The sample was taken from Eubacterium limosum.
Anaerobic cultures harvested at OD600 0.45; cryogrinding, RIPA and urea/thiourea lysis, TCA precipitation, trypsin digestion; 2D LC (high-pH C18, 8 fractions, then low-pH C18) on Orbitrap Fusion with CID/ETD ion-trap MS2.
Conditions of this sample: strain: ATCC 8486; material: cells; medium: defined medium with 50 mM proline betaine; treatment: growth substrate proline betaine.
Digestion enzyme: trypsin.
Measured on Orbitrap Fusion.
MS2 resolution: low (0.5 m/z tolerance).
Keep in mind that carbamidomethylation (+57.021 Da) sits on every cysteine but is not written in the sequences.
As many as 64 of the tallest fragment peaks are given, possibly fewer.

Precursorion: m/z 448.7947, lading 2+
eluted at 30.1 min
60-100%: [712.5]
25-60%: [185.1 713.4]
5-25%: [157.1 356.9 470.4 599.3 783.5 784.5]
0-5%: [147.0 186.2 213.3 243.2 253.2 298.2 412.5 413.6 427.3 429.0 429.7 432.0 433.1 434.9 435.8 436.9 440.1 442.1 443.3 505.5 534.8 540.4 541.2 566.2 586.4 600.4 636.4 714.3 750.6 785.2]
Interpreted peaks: 470.4 [y4] | 599.3 [y5 +E] | 712.5 [y6 +L] | 356.9 [y6++] | 783.5 [y7 +A] | 185.1 [b2 +IA] | 298.2 [b3 +L] | 427.3 [b4 +E] | 157.1 [a2] | 600.4 [y5 isotope] | 713.4 [y6 isotope] | 784.5 [y7 isotope]
Matches: {"IALELPLK": "99%"}
Chemical formula: C43H77N9O11 | Calculated monoisotopic mass: 895.5743 Da | Precursor error: +0.7 ppm | Cleavages seen: 4 of 7 | Taxon: Eubacterium limosum